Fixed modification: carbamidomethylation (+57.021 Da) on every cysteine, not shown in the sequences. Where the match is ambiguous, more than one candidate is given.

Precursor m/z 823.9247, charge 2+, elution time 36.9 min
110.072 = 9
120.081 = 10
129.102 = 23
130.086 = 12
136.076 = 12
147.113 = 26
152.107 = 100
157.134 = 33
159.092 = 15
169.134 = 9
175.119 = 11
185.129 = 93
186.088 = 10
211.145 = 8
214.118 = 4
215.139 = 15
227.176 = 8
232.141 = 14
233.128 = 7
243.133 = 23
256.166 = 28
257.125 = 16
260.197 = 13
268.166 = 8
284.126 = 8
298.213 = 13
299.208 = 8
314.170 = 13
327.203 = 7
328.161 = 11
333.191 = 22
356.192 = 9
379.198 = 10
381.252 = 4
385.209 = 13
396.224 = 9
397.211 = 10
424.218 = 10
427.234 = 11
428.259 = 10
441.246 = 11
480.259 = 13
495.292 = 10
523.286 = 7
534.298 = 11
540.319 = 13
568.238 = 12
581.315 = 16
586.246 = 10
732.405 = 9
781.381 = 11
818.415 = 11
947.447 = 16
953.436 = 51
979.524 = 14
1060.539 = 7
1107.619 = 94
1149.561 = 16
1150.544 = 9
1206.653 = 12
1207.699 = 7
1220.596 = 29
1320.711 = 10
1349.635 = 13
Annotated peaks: 147.11 = y1 +K | 333.19 = y2 +W | 480.26 = y3 +F | 581.32 = y4 +T | 781.38 = y6 +EA | 953.44 = y8 +GD | 1149.56 = y9 +K(+68.03) | 1220.60 = y10 +A | 1349.64 = y11 +E | 185.13 = b2 +IA | 298.21 = b3 +L | 129.10 = y1-H2O | 130.09 = y1-NH3 | 157.13 = a2 | 314.17 = int(ALE) | 379.20 = int(EAK(+68.03)-H2O) | 385.21 = int(ALEA) | 397.21 = int(EAK(+68.03)) | 120.08 = imm. F | 159.09 = imm. W
First choice: IALEAK(+68.03)GDEATFWK
Confidence: near certain, 99%
Theoretical neutral mass: 1645.8352 Da
Bond coverage: 10 of 13
Species: Escherichia coli
Measured neutral mass: 1645.835 Da

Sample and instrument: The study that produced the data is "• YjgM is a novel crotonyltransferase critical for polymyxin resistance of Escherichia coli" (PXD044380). Organism(s): Escherichia coli. The study asks whether lysine crotonylation occurs in Escherichia coli and how the crotonyltransferase YjgM affects polymyxin resistance through crotonylation of PmrA. Crotonylated peptides were enriched from whole-cell protein digests and analysed by LC-MS/MS. Only one wild-type run is deposited here. Sample details: material: whole-cell protein; genotype: wild type; extract: crotonyl-lysine peptide enrichment. Digestion enzyme: trypsin. Fragment spectra were generated by HCD and measured on Q Exactive.